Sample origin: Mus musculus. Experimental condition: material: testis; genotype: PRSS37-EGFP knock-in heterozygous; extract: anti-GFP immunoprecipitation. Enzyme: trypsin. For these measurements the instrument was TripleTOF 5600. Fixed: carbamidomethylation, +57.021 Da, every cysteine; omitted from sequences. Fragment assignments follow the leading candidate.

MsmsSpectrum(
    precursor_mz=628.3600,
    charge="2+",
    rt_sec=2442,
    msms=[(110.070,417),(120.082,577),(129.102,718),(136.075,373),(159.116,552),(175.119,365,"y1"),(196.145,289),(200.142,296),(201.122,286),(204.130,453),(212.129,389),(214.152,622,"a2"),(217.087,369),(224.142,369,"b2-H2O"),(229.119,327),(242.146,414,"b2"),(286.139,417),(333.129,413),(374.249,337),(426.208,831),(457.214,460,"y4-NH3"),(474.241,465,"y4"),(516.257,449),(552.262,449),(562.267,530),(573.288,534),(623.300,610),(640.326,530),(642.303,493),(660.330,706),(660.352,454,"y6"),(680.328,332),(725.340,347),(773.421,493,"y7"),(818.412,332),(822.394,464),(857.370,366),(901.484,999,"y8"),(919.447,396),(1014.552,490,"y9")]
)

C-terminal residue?
R, that is, arginine.

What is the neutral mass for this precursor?
The expression (m/z − 1.00728) × 2 evaluates to 1254.705 Da.

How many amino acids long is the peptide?
11 residues in total.

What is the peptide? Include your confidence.
QLIQLSVANNR, probability 99%

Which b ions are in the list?
b2.

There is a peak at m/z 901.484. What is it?
The peak at m/z 901.484 belongs to y8, i.e. the last 8 residues (QLSVANNR), charge 1+.

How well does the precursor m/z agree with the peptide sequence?
From the calculated m/z, 628.3595, an error of +0.8 ppm follows.

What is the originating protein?
Centrosomal protein of 97 kDa (Cep97, Q9CZ62), residues 59 to 69.